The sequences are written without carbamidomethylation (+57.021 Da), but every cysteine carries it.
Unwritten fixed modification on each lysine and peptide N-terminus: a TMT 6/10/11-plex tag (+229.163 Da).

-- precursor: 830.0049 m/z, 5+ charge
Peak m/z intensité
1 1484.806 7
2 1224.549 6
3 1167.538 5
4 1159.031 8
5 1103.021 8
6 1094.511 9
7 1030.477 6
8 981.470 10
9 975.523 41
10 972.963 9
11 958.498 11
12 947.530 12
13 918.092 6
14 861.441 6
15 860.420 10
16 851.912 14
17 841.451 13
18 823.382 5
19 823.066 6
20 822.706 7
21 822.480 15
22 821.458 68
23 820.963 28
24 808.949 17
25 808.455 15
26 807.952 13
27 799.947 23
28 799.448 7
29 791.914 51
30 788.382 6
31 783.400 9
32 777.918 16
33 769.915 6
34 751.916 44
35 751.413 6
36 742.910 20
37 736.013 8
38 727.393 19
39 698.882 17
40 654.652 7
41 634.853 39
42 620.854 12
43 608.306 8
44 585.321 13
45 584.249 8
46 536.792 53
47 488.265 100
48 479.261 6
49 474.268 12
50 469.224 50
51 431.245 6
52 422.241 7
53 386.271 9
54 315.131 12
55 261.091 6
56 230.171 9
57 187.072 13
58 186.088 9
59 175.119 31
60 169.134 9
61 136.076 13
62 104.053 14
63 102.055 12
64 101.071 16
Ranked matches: {"RPQYSNPPVQGEVMEGADNQGAGEQGRPVRQN(deam)MYR": "probable"}
Modifications: deamidation on N32
Error: +3.0 ppm
Bond coverage: 17 of 34
Protein's organism: Mus musculus
Observed mass: 4144.988 Da
Order not shown by the fragments: P2-S5, G16-D18, N19-Q20, G21-Q31, M33-Y34
Peak labels: 175.119 y1; 469.224 y3; 584.249 y4; 860.420 y15++; 981.470 y17++; 654.652 y17+++; 1103.021 y20++; 1167.538 y21++; 386.271 b1; 431.245 b5++; 975.523 b6; 488.265 b6++; 536.792 b7++; 585.321 b8++; 634.853 b9++; 698.882 b10++; 727.393 b11++; 791.914 b12++; 841.451 b13++; 851.912 y15-NH3++; 972.963 y17-NH3++; 1030.477 y18-NH3++; 1094.511 y20-NH3++; 1159.031 y21-NH3++; 1224.549 y22-NH3++; 422.241 b5-H2O++; 958.498 b6-NH3; 479.261 b6-H2O++; 783.400 b12-NH3++; 947.530 a6; 186.088 int QG; 187.072 int GE; 261.091 int ME; 315.131 int QGE; 608.306 int PPVQGE; 101.071 immonium Q; 102.055 immonium E; 104.053 immonium M; 136.076 immonium Y; 230.171 tag ion

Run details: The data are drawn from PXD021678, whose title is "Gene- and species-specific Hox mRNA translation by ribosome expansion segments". The biological material was derived from Mus musculus. Sample conditions: strain: C3H/10T1/2; material: cell lysate; extract: 4xS1m aptamer RNA pulldown, RNase A eluate. Proteolysis was carried out with trypsin. The spectra come from LTQ Orbitrap Elite, and fragmentation was by HCD.